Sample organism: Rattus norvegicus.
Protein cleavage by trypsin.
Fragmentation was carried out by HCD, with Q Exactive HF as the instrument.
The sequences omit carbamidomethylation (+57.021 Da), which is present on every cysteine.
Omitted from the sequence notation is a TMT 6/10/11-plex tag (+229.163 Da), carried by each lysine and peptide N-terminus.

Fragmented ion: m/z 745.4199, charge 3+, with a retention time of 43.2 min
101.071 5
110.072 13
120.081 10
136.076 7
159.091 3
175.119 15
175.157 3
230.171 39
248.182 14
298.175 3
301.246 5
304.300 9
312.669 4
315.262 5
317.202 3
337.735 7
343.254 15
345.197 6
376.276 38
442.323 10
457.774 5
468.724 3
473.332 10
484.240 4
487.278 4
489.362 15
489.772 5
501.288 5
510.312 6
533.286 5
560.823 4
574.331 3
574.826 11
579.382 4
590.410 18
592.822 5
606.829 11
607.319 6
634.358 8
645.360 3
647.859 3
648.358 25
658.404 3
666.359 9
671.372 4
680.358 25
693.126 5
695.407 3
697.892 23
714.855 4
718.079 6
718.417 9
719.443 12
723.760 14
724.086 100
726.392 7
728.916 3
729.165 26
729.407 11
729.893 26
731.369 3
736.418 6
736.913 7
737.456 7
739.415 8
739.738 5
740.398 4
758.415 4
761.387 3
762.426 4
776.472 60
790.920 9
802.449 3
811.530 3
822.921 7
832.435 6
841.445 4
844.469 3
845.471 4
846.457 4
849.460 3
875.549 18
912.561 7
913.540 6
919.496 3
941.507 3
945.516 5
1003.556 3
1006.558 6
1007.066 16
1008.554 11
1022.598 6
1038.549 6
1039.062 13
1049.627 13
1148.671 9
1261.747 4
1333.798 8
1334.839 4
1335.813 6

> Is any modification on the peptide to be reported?
Yes, list oxidation on M3.

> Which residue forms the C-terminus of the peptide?
K, lysine.

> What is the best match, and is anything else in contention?
* DKM(ox)ESFFVGETLK, 99%

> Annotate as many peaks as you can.
| m/z | ion |
|---|---|
| 376.276 | y1+ |
| 489.362 | y2+ |
| 590.410 | y3+ |
| 719.443 | y4+ |
| 776.472 | y5+ |
| 875.549 | y6+ |
| 1022.598 | y7+ |
| 945.516 | y12++ |
| 345.197 | b1+ |
| 489.772 | b4++ |
| 533.286 | b5++ |
| 606.829 | b6++ |
| 680.358 | b7++ |
| 729.893 | b8++ |
| 822.921 | b10++ |
| 317.202 | a1+ |
| 724.086 | parent-CH4SO+++ |
| 739.415 | parent-H2O+++ |
| 739.738 | parent-NH3+++ |
| 120.081 | imm F |
| 230.171 | intact tag |